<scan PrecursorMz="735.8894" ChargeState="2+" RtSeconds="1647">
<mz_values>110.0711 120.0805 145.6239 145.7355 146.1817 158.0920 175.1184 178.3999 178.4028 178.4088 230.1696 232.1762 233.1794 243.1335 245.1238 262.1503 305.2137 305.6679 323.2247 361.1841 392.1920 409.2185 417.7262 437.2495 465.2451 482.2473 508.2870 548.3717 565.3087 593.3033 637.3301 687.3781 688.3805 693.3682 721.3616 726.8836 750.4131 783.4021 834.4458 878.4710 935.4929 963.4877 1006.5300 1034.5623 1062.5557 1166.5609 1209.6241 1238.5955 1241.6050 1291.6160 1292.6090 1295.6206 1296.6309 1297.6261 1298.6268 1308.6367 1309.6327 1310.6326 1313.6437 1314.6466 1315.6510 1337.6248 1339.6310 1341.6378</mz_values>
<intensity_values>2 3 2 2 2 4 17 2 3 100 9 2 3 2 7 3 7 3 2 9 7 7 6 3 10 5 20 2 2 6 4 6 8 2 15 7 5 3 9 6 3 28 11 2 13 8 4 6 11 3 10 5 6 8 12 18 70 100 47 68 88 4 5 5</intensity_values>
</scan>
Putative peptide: (+304.21)-C(+57.02)QQLEVFSR (confidence 0.99)
Chemical formula: C57[13C]7H104N16[15N]2O19S
Calculated monoisotopic mass: 1469.7621 Da
Matched intensity: 24%
Observed mass: 1469.764 Da
Specificity: one end was not made by the enzyme
Residues the ladder does not order: none
Identified fragments: b5 = 963.4877 | y4 = 508.2870 | y1 = 175.1184 | b3 = 721.3616 | b6 = 1062.5557 | y8 = 1006.5300 | b1 = 465.2451 | b4 = 834.4458 | parent-H2O^2 = 726.8836 | y3 = 409.2185 | y2-NH3 = 245.1238 | y3-NH3 = 392.1920 | whole tag = 305.2137 | b2 = 593.3033 | y7 = 878.4710 | y6 = 750.4131 | b7 = 1209.6241 | y5 = 637.3301 | y1-NH3 = 158.0920 | y2 = 262.1503 | a1 = 437.2495 | imm. F = 120.0805 | a5 = 935.4929 | a6 = 1034.5623 | a3 = 693.3682 | a2 = 565.3087

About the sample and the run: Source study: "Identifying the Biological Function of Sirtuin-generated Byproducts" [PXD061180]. This one is from Homo sapiens. Sample details: strain: HCT116; material: cell lysate; extract: soluble fraction after 48-58 °C heat gradient; multiplexed treatments: water control, O-acetyl-ADP-ribose, ADP-ribose, nicotinamide, NAD, AMP (1 mM each). Proteolysis: trypsin. Instrument and fragmentation method: Orbitrap Fusion Lumos, HCD.